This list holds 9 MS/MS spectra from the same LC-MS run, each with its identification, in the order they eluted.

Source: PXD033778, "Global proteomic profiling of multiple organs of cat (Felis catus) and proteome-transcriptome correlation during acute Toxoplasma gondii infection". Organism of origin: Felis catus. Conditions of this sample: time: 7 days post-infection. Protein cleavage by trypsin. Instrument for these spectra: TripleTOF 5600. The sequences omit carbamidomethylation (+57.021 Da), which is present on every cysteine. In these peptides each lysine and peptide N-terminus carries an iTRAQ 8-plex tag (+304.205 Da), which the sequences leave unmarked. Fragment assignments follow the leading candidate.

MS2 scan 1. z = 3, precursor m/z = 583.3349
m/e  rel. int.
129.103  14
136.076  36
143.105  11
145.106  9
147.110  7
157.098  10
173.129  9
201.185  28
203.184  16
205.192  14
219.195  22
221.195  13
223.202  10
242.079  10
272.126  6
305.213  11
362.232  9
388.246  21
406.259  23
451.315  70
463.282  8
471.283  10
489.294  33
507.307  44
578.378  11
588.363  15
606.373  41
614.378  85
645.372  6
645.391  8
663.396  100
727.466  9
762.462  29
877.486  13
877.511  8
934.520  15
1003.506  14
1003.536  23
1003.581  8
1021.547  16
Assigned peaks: 663.396 -> b_4, 614.378 -> y_2, 451.315 -> y_1, 507.307 -> b_2, 606.373 -> b_3, 136.076 -> Imm-Y, 489.294 -> b_2-H2O, 762.462 -> b_5, 406.259 -> b_1, 1003.536 -> b_8-H2O, 1021.547 -> b_8, 934.520 -> b_7, 588.363 -> b_3-H2O, 129.103 -> internal VG-CO, 877.486 -> b_6, 578.378 -> a_3, 305.213 -> tag ion, 157.098 -> internal VG, 727.466 -> y_3, 645.391 -> b_4-H2O
Call: TTVGVDGSLYK
Posterior probability: 99%

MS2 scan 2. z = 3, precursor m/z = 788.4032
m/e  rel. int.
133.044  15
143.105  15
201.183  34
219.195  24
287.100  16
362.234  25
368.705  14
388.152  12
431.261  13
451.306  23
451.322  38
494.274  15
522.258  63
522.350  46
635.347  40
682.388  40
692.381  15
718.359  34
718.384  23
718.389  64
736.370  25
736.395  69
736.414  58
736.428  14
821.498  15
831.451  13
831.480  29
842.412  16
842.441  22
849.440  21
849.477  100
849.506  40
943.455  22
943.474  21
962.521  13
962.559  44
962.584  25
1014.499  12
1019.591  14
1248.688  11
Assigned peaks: 849.477 -> b_5, 736.395 -> b_4, 522.258 -> b_2, 522.350 -> y_2, 962.559 -> b_6, 682.388 -> y_3, 635.347 -> b_3, 451.322 -> y_1, 831.480 -> b_5-H2O, 362.234 -> b_1, 718.384 -> b_4-H2O, 943.455 -> y_5, 287.100 -> internal GGGD, 842.412 -> y_4, 494.274 -> a_2, 133.044 -> Imm-C(cam), 1019.591 -> b_7, 1014.499 -> y_6
Call: GCITIIGGGDTATCCAK
Posterior probability: 99%

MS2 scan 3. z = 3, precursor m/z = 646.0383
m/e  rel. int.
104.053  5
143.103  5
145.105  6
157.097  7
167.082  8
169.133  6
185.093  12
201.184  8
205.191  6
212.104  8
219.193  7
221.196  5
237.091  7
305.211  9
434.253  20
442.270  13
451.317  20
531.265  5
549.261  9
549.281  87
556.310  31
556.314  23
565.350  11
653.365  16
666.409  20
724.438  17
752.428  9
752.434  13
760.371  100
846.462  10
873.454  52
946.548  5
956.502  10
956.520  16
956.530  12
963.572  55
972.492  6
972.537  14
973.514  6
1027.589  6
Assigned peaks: 760.371 -> b_4, 549.281 -> b_2, 963.572 -> y_6, 873.454 -> b_5, 451.317 -> y_1, 666.409 -> y_3, 434.253 -> b_1, 972.537 -> b_6, 185.093 -> internal PS, 565.350 -> y_2, 305.211 -> tag ion, 212.104 -> internal PN, 167.082 -> internal PS-H2O, 157.097 -> internal PS-CO, 531.265 -> b_2-H2O, 946.548 -> y_6-NH3
Call: EDPNLVPSITNK selected as M+1
Posterior probability: 90%

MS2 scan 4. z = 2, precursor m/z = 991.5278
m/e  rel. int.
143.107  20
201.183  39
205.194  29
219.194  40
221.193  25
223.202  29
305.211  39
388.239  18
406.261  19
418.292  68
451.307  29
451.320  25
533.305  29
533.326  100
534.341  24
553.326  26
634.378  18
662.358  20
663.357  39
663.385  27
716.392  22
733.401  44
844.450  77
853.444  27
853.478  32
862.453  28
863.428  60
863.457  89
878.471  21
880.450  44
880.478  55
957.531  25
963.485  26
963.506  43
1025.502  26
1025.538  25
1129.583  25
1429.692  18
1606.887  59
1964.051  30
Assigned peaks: 844.450 -> b_4, 305.211 -> tag ion, 853.478 -> y_4, 553.326 -> b_2, 957.531 -> b_5, 1129.583 -> b_7, 451.320 -> y_1, 1025.538 -> y_6, 716.392 -> b_3, 406.261 -> b_1
Call: TFYQIGDSWEK
Posterior probability: 99%

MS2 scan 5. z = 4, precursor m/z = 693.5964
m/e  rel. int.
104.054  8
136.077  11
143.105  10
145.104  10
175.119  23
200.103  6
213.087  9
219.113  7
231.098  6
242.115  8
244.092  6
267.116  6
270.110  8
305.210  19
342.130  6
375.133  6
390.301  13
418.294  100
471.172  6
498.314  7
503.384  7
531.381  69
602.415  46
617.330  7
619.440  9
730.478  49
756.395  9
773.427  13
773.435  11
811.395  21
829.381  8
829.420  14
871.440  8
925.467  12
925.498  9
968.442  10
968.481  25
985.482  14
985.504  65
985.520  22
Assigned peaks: 418.294 -> b_1, 531.381 -> b_2, 985.504 -> y_8, 730.478 -> b_4, 602.415 -> b_3, 968.481 -> y_8-NH3, 175.119 -> y_1, 305.210 -> tag ion, 773.427 -> y_6, 390.301 -> a_1, 136.077 -> Imm-Y, 756.395 -> y_6-NH3, 213.087 -> internal DP, 104.054 -> Imm-M, 498.314 -> y_4-NH3, 503.384 -> a_2, 375.133 -> internal MQD, 200.103 -> internal AQ, 342.130 -> internal PDE, 244.092 -> internal QD, 231.098 -> internal TE, 471.172 -> internal PDEE
Call: ILAQMTGTEYMQDPDEEALRR
Posterior probability: 90%

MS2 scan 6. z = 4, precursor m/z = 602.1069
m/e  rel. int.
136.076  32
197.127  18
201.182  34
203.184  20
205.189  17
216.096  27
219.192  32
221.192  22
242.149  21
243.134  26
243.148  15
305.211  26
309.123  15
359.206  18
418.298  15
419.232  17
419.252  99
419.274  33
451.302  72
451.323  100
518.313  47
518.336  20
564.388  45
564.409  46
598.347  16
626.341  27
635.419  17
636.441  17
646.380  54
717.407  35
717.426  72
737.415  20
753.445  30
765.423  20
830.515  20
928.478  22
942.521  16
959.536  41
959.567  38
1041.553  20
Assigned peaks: 451.323 -> y_1, 419.252 -> b_1, 717.426 -> b_4, 646.380 -> b_3, 564.409 -> y_2, 959.536 -> b_6, 518.336 -> b_2, 830.515 -> b_5, 942.521 -> b_6-NH3
Call: NVQALEIELQSQLALK
Posterior probability: 90%

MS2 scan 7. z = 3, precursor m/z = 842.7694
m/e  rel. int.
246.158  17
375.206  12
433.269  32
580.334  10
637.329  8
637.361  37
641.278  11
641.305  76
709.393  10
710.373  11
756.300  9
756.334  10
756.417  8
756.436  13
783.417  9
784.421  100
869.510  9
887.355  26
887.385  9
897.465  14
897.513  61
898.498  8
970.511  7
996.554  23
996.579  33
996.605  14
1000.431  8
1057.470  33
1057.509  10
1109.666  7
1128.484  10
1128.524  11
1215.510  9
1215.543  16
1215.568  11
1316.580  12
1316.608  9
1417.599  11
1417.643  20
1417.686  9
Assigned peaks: 784.421 -> b_4, 641.305 -> y_5, 897.513 -> b_5, 637.361 -> b_3, 996.579 -> b_6, 1057.470 -> y_9, 433.269 -> b_1, 887.355 -> y_7, 1417.643 -> y_13, 246.158 -> y_2, 1215.543 -> y_11, 756.436 -> a_4, 375.206 -> y_3, 1316.580 -> y_12, 1128.524 -> y_10, 580.334 -> b_2, 756.334 -> y_6, 1109.666 -> b_7
Call: QFGFIVLTTSAGIMDHEEAR
Posterior probability: 99%

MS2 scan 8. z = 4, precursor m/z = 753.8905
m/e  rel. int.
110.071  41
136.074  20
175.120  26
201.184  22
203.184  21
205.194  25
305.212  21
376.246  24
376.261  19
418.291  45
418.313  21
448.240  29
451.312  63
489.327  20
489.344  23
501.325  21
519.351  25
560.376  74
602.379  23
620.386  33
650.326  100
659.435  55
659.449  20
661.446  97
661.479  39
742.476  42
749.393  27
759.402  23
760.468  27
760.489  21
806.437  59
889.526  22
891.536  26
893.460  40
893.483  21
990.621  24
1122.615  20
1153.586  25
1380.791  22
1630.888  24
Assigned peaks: 650.326 -> y_5, 418.291 -> b_1, 110.071 -> Imm-H, 893.460 -> y_8, 620.386 -> b_3, 448.240 -> y_3, 749.393 -> y_6, 175.120 -> y_1, 1153.586 -> b_8, 519.351 -> b_2, 1630.888 -> b_12, 759.402 -> b_11++, 602.379 -> b_3-H2O, 501.325 -> b_2-H2O, 305.212 -> tag ion, 136.074 -> Imm-Y
Call: LTTPTYGDLNHLVSATMSGVTTCLR
Posterior probability: 90%

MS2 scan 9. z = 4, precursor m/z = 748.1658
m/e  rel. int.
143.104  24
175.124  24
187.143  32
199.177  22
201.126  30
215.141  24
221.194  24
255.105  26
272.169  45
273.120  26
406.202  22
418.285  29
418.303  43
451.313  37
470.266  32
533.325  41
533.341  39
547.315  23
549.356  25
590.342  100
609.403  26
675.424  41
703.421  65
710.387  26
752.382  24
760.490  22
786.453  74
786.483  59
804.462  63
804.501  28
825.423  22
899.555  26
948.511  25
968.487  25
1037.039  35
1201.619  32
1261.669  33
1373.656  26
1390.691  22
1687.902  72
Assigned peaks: 590.342 -> b_3, 786.453 -> b_5-H2O, 1687.902 -> y_14, 703.421 -> b_4, 804.462 -> b_5, 272.169 -> y_2, 418.303 -> b_1, 533.325 -> b_2, 1037.039 -> y_18++, 1261.669 -> y_10, 470.266 -> y_4, 1373.656 -> y_11-NH3, 899.555 -> b_6-H2O, 710.387 -> y_6-NH3, 968.487 -> y_8-NH3, 752.382 -> y_12++, 1390.691 -> y_11
Call: IDGITIGQSLAIIEYLEETRPTPR
Posterior probability: 99%